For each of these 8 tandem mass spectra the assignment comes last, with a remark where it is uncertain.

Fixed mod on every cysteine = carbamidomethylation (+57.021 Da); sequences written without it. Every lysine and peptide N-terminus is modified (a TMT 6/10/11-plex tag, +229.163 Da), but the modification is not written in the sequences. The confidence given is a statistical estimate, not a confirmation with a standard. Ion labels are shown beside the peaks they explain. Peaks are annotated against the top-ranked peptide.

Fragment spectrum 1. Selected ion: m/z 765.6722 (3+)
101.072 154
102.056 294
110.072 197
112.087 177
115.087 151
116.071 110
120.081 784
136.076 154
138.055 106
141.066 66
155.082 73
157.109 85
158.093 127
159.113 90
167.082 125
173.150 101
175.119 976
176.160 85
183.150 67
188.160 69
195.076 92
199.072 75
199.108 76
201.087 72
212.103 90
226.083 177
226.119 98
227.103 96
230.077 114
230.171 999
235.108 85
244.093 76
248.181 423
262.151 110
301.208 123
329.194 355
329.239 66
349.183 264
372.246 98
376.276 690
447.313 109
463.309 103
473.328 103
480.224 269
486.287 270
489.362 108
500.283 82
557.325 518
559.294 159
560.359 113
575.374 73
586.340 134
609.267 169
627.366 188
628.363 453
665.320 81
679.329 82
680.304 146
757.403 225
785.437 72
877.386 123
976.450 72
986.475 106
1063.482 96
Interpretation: not identified

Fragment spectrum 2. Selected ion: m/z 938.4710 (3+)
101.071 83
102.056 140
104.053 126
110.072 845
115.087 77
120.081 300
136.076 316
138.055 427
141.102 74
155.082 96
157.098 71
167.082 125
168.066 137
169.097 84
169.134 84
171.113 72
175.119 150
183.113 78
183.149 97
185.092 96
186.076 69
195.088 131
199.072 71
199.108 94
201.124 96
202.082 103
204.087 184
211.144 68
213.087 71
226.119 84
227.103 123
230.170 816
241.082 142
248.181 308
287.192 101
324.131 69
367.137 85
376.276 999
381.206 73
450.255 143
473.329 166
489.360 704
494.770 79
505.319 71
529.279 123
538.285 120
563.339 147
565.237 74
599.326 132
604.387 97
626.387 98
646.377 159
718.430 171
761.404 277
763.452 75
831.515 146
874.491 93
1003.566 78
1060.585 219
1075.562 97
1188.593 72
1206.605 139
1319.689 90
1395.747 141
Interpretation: unassigned

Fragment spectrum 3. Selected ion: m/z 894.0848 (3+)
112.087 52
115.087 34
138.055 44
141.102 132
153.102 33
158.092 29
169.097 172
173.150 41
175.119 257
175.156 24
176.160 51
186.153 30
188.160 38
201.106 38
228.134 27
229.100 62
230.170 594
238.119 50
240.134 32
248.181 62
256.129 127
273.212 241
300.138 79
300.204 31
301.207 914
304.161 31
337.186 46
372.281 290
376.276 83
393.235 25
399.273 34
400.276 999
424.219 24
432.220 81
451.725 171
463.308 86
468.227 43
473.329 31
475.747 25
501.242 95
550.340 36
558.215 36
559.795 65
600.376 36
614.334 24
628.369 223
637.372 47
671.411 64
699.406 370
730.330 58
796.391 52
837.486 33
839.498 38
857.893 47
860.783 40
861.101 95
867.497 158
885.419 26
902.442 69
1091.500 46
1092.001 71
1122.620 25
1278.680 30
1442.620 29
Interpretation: no confident match

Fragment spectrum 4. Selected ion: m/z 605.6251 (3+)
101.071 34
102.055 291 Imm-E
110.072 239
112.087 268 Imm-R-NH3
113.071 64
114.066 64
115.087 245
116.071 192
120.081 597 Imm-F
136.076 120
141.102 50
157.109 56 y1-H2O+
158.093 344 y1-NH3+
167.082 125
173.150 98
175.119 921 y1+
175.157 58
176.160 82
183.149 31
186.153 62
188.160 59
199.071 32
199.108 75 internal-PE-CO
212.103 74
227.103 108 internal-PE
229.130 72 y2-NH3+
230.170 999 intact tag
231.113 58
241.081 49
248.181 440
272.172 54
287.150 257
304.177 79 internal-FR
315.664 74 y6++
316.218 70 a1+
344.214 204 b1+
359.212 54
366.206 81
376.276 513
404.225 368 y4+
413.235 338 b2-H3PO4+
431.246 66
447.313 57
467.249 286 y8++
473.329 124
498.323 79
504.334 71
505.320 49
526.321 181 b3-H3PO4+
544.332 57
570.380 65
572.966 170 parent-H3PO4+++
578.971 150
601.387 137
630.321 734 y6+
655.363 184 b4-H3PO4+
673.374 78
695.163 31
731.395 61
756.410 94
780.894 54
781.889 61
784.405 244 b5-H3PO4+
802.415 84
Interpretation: NS(+79.97)LEEFRPEASAR
Match confidence: 0.99
Other possibilities: n/a
Modified residues: phosphorylation on S2
Formula: C71[13C]4H121N21[15N]O28P
Explained intensity: 60%
Bonds covered: 5 of 12
From protein: Transmembrane and coiled-coil domain protein 3 (TMCC3, Q9ULS5)
Location: 225-237
Residues the ladder does not order: S2-E5, F6-R7, P8-E9, A10-A12

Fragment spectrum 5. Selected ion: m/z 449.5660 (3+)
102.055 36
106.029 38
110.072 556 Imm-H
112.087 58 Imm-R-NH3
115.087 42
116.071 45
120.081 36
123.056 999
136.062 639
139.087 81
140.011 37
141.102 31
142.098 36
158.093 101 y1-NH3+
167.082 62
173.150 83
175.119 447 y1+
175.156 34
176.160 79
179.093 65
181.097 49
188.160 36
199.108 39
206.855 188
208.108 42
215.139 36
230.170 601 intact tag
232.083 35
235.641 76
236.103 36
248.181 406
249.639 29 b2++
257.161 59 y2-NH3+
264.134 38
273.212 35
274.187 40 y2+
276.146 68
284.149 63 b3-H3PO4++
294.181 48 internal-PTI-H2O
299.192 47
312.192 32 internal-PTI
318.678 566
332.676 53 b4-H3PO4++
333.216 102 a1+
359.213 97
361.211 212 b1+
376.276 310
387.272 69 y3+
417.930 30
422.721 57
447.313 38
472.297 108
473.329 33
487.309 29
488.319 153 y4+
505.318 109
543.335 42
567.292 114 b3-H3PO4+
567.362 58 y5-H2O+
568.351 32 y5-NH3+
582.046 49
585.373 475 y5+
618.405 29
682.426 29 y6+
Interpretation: MHS(+79.97)PPTIVR
Match confidence: 0.99
Other possibilities: n/a
Modified residues: phosphorylation on S3
Formula: C53[13C]4H97N15[15N]O17PS
Explained intensity: 40%
Bonds covered: 8 of 8
From protein: Microtubule-associated serine/threonine-protein kinase 4 (MAST4, O15021)
Location: 1417-1425
Residues the ladder does not order: none

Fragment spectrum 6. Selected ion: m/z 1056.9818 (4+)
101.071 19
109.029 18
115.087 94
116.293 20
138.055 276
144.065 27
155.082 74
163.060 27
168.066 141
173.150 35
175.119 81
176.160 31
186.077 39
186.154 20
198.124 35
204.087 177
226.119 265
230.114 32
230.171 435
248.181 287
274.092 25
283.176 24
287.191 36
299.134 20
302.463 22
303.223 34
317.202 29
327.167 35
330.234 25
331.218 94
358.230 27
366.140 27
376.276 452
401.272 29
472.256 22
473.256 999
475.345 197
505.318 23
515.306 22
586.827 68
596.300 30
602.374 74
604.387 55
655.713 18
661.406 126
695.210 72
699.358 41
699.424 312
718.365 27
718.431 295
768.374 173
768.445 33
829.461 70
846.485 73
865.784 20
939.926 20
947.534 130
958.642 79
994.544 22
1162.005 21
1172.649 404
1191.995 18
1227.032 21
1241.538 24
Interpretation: none found

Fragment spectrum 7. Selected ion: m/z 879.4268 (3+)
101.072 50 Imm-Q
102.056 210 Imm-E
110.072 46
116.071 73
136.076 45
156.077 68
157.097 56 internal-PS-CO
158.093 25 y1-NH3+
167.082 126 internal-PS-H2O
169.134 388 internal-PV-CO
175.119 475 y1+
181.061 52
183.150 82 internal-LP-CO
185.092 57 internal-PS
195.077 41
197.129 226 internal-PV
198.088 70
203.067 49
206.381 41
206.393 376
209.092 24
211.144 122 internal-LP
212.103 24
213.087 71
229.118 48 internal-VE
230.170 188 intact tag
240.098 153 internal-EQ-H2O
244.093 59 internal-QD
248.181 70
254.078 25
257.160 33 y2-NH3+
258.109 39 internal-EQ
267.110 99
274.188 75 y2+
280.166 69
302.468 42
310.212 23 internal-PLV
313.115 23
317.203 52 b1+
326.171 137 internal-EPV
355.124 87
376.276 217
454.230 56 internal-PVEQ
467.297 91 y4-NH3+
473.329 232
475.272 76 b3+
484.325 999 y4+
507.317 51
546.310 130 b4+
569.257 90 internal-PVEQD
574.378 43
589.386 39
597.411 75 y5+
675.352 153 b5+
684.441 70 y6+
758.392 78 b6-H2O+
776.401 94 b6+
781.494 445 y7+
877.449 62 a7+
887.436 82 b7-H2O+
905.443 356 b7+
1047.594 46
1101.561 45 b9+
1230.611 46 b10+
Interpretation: SGTAETEPVEQDS(+79.97)SQPSLPLVR
Match confidence: 0.65
Other possibilities: SGTAETEPVEQDSS(+79.97)QPSLPLVR - 0.35
From protein: TP53-binding protein 1 (TP53BP1, Q12888)
Location: 818-839

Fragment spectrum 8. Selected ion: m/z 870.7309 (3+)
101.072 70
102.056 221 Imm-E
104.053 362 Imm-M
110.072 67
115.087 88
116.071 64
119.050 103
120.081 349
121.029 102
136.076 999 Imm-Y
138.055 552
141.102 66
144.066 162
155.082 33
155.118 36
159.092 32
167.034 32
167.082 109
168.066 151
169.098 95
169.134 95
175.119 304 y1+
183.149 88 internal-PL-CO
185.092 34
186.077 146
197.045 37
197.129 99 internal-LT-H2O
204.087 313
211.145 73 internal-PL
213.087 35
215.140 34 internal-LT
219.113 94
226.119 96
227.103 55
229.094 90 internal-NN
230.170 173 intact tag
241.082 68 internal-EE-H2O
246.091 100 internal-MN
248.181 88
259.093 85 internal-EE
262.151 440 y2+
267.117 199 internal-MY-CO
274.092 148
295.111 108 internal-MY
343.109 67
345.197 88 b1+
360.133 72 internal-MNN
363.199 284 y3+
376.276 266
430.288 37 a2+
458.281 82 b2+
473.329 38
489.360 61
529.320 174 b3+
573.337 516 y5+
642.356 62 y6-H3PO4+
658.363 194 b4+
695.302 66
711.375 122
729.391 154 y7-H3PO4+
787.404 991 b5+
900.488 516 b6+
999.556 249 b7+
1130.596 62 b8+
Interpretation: DLAEEIVMYMNNMSS(+79.97)PLTSR
Match confidence: 0.95
Other possibilities: n/a
Modified residues: phosphorylation on S15
Formula: C104[13C]4H178N26[15N]O39PS3
Explained intensity: 64%
Bonds covered: 12 of 19
From protein: C-myc promoter-binding protein (DENND4A, Q7Z401)
Location: 1203-1222
Residues the ladder does not order: Y9-S15, P16-L17

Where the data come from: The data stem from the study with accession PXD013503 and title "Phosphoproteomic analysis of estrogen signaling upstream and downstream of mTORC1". The sample is from Homo sapiens. Instrument for these spectra: Q Exactive.